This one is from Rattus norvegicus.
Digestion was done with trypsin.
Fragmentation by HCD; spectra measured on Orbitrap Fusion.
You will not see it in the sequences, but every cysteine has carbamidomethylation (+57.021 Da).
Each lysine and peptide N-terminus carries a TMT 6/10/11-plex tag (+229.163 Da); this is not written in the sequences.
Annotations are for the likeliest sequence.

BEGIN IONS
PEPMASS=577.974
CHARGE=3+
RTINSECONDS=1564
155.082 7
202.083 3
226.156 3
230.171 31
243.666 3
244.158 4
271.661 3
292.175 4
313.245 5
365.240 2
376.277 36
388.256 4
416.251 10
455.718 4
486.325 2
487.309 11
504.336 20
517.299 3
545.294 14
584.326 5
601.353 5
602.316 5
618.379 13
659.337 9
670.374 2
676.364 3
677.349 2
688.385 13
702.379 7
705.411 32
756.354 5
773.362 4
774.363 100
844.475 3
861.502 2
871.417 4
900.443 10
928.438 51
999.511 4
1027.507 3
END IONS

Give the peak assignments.
y1 = 376.277, y2 = 504.336, y3 = 618.379, y4 = 705.411, y6 = 861.502, b1 = 416.251, b2 = 545.294, b3 = 602.316, b4 = 659.337, b5 = 774.363, b6 = 871.417, b7 = 928.438, b8 = 1027.507, y2-H2O = 486.325, y2-NH3 = 487.309, y2-NH3(2+) = 244.158, y3-NH3 = 601.353, y4-NH3 = 688.385, y6-NH3 = 844.475, b5-H2O = 756.354, a1 = 388.256, a2 = 517.299, a7 = 900.443, a8 = 999.511, int PG = 155.082, int SN = 202.083, cleaved tag = 230.171

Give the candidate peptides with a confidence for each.
WEGGDPGVSNQK
Reliability: 99%

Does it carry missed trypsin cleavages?
No missed sites.

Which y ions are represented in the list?
y1, y2, y3, y4 and y6.